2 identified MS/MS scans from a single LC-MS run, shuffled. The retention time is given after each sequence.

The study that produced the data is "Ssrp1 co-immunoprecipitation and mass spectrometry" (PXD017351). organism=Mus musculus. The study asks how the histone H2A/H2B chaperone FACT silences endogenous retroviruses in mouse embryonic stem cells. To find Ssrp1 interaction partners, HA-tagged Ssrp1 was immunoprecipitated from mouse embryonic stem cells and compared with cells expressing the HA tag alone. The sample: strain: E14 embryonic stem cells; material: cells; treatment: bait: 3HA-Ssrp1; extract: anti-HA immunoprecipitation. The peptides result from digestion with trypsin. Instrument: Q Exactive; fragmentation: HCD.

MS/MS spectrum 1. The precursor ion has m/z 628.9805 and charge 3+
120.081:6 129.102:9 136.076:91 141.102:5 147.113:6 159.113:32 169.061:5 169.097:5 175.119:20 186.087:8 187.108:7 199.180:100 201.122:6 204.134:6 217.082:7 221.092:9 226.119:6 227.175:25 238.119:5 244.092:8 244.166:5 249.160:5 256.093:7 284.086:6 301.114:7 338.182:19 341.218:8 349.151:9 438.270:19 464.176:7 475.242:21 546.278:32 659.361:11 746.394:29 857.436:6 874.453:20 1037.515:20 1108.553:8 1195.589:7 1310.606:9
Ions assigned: 175.119 [y1], 338.182 [y2], 475.242 [y3], 546.278 [y4], 659.361 [y5], 746.394 [y6], 874.453 [y7], 1037.515 [y8], 1108.553 [y9], 1195.589 [y10], 1310.606 [y11], 227.175 [b2], 199.180 [a2], 186.087 [internal-GQ], 201.122 [internal-SI], 221.092 [internal-YG], 244.092 [internal-QD], 301.114 [internal-GQD], 349.151 [internal-YGQ], 464.176 [internal-YGQD], 136.076 [imm Y]
Leading candidate: LIYGQDSAYQSIAHYR - 99%
Elution time: 22.0 minutes

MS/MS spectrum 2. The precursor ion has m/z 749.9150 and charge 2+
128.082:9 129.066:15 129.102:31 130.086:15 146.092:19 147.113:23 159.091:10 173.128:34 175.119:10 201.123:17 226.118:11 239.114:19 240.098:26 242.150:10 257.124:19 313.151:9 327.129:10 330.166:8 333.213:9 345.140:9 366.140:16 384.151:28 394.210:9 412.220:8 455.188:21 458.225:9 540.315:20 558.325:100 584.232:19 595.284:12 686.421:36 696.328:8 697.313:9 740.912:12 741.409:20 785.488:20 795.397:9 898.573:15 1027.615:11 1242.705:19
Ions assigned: 147.113 [y1], 333.213 [y3], 558.325 [y6], 686.421 [y7], 785.488 [y8], 898.573 [y9], 1027.615 [y10], 1242.705 [y13], 257.124 [b2], 129.102 [y1-H2O], 130.086 [y1-NH3], 540.315 [y6-H2O], 239.114 [b2-H2O], 240.098 [b2-NH3], 327.129 [b3-NH3], 384.151 [b4-NH3], 455.188 [b5-NH3], 584.232 [b6-NH3], 696.328 [b7-H2O], 697.313 [b7-NH3], 795.397 [b8-H2O], 740.912 [p-H2O++], 741.409 [p-NH3++], 129.066 [internal-GA], 226.118 [internal-PGA], 313.151 [internal-PGAS], 345.140 [internal-SGAE], 412.220 [internal-PGASV]
Leading candidate: QQSGAELVKPGASVK - 99%
Elution time: 18.6 minutes